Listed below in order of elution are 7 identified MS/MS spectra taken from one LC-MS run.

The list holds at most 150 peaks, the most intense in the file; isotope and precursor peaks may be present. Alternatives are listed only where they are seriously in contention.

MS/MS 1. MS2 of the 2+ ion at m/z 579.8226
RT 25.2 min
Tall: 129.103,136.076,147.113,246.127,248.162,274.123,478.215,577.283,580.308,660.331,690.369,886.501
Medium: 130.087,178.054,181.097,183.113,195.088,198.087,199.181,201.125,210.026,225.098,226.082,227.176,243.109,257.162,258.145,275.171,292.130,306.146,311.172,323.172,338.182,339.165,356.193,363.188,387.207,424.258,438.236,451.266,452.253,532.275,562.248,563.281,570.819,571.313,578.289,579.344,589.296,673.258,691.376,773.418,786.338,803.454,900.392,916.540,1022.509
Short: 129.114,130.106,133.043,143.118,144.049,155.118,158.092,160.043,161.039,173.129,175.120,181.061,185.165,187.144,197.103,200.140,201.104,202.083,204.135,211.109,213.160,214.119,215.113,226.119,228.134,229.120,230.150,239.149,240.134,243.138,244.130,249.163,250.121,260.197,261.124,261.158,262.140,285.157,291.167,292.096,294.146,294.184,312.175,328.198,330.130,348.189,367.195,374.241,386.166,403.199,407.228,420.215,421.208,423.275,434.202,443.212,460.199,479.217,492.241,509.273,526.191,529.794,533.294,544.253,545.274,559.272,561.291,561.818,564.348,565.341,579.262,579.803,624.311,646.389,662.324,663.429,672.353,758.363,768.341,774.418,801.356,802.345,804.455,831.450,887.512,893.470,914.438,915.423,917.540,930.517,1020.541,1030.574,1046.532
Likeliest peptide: QNIIIVDDTK
Reliability: high
Formula: C50H87N13O18
Ion assignments: 129.103: y(1)-18 | 130.087: y(1)-17 | 130.106: y(1)-18 iso1 | 147.113: y(1) | 215.113: a(2) | 225.098: b(2)-18 | 226.082: b(2)-17 | 230.150: y(2)-18 | 243.109: b(2) | 248.162: y(2) | 249.163: y(2) iso1 | 328.198: a(3) | 330.130: int(VDD) | 338.182: b(3)-18 | 339.165: b(3)-17 | 356.193: b(3) | 363.188: y(3) | 443.212: int(IVDD) | 451.266: b(4)-18 | 452.253: b(4)-17 | 478.215: y(4) | 479.217: y(4) iso1 | 559.272: y(5)-18 | 564.348: b(5)-18 | 565.341: b(5)-17 | 570.819: precursor-18^2+ | 571.313: precursor-17^2+ | 577.283: y(5) | 578.289: y(5) iso1 | 672.353: y(6)-18 | 690.369: y(6) | 691.376: y(6) iso1 | 803.454: y(7) | 804.455: y(7) iso1 | 893.470: b(8)-18 | 916.540: y(8) | 917.540: y(8) iso1 | 1030.574: y(9)
Likely also present: C(cam)ILLAGPSGSGK/2 at m/z 580.31, with 204.135: y(2) | 274.123: b(2) | 291.167: y(3) | 348.189: y(4) | 387.207: b(3) | 532.275: y(6) | 589.296: y(7) | 660.331: y(8) | 773.418: y(9) | 886.501: y(10)

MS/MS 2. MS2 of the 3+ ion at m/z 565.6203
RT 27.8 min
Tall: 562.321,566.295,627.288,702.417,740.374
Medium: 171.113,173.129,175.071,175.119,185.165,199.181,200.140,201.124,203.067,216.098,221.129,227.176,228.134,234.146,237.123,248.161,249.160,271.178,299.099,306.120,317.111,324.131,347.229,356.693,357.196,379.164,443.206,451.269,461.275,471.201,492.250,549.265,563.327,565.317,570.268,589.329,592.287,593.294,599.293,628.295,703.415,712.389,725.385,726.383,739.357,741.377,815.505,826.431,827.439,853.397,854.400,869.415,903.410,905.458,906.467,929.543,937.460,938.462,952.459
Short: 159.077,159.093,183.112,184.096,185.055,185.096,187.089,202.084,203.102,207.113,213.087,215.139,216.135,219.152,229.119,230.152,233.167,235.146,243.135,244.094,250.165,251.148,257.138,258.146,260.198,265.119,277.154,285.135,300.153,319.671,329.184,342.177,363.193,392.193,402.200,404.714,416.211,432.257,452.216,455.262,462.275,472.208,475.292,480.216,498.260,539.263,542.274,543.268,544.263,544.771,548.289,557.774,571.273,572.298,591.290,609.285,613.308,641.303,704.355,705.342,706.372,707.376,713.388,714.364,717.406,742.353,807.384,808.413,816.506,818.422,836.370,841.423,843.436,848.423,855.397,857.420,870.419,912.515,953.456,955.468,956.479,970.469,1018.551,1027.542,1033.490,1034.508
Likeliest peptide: GEHFVGLETYTNISK
Reliability: high
Formula: C76H115N19O25
Ion assignments: 159.077: a(2) | 216.135: y(2)-18 | 234.146: y(2) | 235.146: y(2) iso1 | 306.120: b(3)-18 | 324.131: b(3) | 329.184: int(TNI) | 347.229: y(3) | 363.193: y(6)^2+ | 379.164: int(YTN) | 404.714: y(7)-18^2+ | 443.206: a(4) | 461.275: y(4) | 462.275: y(4) iso1 | 471.201: b(4) | 472.208: b(4) iso1 | 492.250: int(YTNI) | 542.274: a(5) | 562.321: y(5) | 563.327: y(5) iso1 | 570.268: b(5) | 571.273: b(5) iso1 | 599.293: a(6) | 609.285: b(6)-18 | 627.288: b(6) | 628.295: b(6) iso1 | 725.385: y(6) | 726.383: y(6) iso1 | 740.374: b(7) | 741.377: b(7) iso1 | 808.413: y(7)-18 | 826.431: y(7) | 827.439: y(7) iso1 | 841.423: a(8) | 869.415: b(8) | 870.419: b(8) iso1 | 937.460: y(8)-18 | 938.462: y(8)-18 iso1 | 952.459: b(9)-18 | 953.456: b(9)-18 iso1 | 955.468: y(8) | 956.479: y(8) iso1 | 970.469: b(9)

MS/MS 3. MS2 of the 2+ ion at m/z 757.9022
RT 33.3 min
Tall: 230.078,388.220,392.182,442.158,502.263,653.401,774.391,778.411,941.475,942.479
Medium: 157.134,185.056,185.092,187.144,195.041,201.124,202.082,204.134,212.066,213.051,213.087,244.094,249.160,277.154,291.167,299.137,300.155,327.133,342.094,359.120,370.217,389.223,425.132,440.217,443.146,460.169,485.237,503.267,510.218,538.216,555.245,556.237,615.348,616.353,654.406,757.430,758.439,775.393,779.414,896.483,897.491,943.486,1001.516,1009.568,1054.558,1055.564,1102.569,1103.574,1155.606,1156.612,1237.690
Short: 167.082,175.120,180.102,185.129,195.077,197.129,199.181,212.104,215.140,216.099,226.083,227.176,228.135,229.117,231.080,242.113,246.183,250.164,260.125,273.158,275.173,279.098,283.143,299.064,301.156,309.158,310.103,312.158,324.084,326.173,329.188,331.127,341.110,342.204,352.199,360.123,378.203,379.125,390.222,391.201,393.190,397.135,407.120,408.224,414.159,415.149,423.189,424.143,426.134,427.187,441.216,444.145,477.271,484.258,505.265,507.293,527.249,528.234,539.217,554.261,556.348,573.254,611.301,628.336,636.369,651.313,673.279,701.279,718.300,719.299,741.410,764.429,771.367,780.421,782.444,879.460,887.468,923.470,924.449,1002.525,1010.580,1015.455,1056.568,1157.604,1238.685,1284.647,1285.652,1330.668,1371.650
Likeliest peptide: AIDITNIPFNSPGR
Reliability: fairly high
Formula: C67H107N19O21
Ion assignments: 157.134: a(2) | 175.120: y(1) | 185.129: b(2) | 300.155: b(3) | 301.156: b(3) iso1 | 329.188: y(3) | 611.301: b(6)-17 | 628.336: b(6) | 741.410: b(7) | 774.391: y(7) | 775.393: y(7) iso1 | 887.468: y(8) | 1001.516: y(9) | 1002.525: y(9) iso1 | 1102.569: y(10) | 1103.574: y(10) iso1 | 1330.668: y(12)

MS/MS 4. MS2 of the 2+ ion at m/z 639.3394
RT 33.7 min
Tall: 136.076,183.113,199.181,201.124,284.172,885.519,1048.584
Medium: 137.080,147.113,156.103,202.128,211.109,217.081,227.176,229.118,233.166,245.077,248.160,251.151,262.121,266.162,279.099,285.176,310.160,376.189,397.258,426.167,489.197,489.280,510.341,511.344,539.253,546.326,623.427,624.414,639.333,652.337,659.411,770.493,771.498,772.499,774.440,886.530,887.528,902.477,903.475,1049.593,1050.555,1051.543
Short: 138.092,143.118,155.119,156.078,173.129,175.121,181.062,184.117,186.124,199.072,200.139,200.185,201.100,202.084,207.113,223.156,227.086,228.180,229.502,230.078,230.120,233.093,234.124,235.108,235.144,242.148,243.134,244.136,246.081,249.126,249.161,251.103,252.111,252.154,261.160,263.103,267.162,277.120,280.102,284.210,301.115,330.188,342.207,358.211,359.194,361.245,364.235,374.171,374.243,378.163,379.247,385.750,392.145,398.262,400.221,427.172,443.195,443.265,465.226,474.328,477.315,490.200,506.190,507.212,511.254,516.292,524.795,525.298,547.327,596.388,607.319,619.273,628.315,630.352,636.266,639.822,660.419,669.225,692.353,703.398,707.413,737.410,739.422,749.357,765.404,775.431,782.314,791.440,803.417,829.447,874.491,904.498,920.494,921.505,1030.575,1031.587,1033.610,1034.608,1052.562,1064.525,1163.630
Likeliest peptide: DEFNLIGLQTK
Reliability: fairly high
Formula: C57H92N14O19
Ion assignments: 147.113: y(1) | 217.081: a(2) | 245.077: b(2) | 246.081: b(2) iso1 | 248.160: y(2) | 249.161: y(2) iso1 | 358.211: y(3)-18 | 359.194: y(3)-17 | 392.145: b(3) | 506.190: b(4) | 546.326: y(5) | 547.327: y(5) iso1 | 619.273: b(5) | 659.411: y(6) | 660.419: y(6) iso1 | 772.499: y(7) | 902.477: b(8) | 1033.610: y(9) | 1034.608: y(9) iso1
Likely also present: EVYDFILLHK/2 at m/z 638.85, with 229.118: b(2) | 284.172: y(2) | 397.258: y(3) | 507.212: b(4) | 510.341: y(4) | 623.427: y(5) | 770.493: y(6) | 885.519: y(7) | 1048.584: y(8)

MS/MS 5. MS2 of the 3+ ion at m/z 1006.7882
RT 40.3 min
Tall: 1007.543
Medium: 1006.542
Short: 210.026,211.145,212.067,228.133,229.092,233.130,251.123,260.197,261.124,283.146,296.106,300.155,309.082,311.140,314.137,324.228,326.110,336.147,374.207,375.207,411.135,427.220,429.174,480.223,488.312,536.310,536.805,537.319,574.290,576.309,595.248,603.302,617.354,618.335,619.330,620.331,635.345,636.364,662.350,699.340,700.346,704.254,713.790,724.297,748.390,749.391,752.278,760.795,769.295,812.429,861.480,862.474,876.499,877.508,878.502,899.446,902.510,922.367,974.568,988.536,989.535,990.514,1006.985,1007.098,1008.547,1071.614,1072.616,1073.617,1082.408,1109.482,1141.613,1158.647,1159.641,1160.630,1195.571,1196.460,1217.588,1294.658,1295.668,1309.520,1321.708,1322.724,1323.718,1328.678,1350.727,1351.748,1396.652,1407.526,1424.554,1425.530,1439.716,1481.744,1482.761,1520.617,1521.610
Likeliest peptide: NNNNEDEDHLNDLC(cam)YSPLLMEDIIK
Reliability: high
Formula: C126H196N34O48S2
Ion assignments: 212.067: b(2)-17 | 229.092: b(2) | 260.197: y(2) | 324.228: int(PLL) | 326.110: b(3)-17 | 411.135: int(C(cam)YS) | 480.223: int(DHLN) | 488.312: y(4) | 536.310: y(9)^2+ | 617.354: y(5) | 699.340: int(PLLMED) | 704.254: b(12)-17^2+ | 748.390: y(6) | 749.391: y(6) iso1 | 760.795: b(13)-17^2+ | 861.480: y(7) | 974.568: y(8) | 1071.614: y(9) | 1072.616: y(9) iso1 | 1073.617: y(9) iso2 | 1141.613: y(10)-17 | 1158.647: y(10) | 1159.641: y(10) iso1 | 1309.520: b(11) | 1321.708: y(11) | 1407.526: b(12)-17 | 1424.554: b(12) | 1481.744: y(12) | 1520.617: b(13)-17 | 1521.610: b(13)-17 iso1

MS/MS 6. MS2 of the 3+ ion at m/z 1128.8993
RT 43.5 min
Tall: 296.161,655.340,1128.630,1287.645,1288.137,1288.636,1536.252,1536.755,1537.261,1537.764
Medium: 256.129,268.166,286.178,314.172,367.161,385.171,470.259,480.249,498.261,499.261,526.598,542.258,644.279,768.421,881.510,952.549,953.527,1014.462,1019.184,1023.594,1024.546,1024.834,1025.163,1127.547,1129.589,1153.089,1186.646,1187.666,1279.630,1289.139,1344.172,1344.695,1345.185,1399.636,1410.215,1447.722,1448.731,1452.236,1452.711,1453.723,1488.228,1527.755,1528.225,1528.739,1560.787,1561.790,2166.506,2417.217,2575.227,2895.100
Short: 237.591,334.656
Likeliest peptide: (ac)-ASIPASELPEC(cam)EKQELLC(cam)TYAALILHEEK
Reliability: fairly high
Formula: C148H238N36O50S2
Ion assignments: 256.129: int(PAS) | 286.178: a(3) | 296.161: b(3)-18 | 314.172: b(3) | 385.171: int(PASE) | 542.258: y(4) | 655.340: y(5) | 768.421: y(6) | 881.510: y(7) | 952.549: y(8) | 1023.594: y(9) | 1186.646: y(10) | 1287.645: y(21)^2+ | 1288.137: y(21)^2+ iso1 | 1288.636: y(21)^2+ iso2 | 1289.139: y(21)^2+ iso3 | 1344.172: y(22)^2+ | 1447.722: y(12) | 1448.731: y(12) iso1 | 1452.236: y(24)^2+ | 1527.755: y(26)-17^2+ | 1536.252: y(26)^2+ | 1536.755: y(26)^2+ iso1 | 1537.261: y(26)^2+ iso2 | 1537.764: y(26)^2+ iso3 | 1560.787: y(13) | 1561.790: y(13) iso1

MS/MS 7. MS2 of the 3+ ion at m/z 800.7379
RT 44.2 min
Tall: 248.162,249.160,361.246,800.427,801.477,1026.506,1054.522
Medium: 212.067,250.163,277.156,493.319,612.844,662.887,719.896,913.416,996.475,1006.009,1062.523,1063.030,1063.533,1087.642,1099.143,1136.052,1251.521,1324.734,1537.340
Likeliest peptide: LYNNNDDIDVHELLEEIITK
Reliability: fairly high
Formula: C105H166N26O38
Ion assignments: 248.162: y(2) | 249.160: a(2) | 250.163: a(2) iso1 | 277.156: b(2) | 361.246: y(3) | 612.844: y(10)^2+ | 719.896: y(12)^2+ | 1062.523: y(18)^2+ | 1063.030: y(18)^2+ iso1 | 1063.533: y(18)^2+ iso2 | 1087.642: y(9)

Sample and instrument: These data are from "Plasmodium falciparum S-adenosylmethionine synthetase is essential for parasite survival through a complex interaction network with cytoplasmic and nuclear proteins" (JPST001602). Recorded for this sample: organism: Plasmodium falciparum; strain: NF54; extract: streptavidin pull-down of biotinylated proteins; method: nanoLC-MS/MS Orbitrap Exploris 480 DDA positive mode. The proteins underwent trypsin digestion. Fragmentation was done with HCD.